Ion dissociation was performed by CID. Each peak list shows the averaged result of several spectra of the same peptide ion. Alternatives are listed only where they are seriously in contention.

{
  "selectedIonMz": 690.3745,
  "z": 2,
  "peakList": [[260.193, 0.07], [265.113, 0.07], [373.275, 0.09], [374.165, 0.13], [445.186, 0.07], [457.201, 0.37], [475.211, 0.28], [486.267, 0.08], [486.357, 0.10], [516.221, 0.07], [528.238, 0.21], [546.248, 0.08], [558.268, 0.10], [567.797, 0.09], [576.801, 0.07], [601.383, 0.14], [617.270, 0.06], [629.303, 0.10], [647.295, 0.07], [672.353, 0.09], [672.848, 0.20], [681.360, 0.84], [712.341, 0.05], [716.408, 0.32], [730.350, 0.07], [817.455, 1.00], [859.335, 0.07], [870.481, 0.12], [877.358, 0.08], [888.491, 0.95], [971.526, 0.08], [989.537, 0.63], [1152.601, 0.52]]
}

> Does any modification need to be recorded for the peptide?
None to report.

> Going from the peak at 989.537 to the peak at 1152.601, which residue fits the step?
Here the gap is 163.064, a match for tyrosine (Y) with its residue mass of 163.063.

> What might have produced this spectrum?
1. QVYTATDDLLLK | 99%

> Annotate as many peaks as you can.
260.193: y(2); 265.113: int. YT; 373.275: y(3); 374.165: b(3)-NH3; 445.186: int. TDDL; 475.211: b(4)-NH3; 486.267: y(9)-H2O++; 486.357: y(4); 546.248: b(5)-NH3; 567.797: y(10)-H2O++; 576.801: y(10)++; 601.383: y(5); 647.295: b(6)-NH3; 681.360: p-H2O++; 716.408: y(6); 817.455: y(7); 870.481: y(8)-H2O; 888.491: y(8); 971.526: y(9)-H2O; 989.537: y(9); 1152.601: y(10)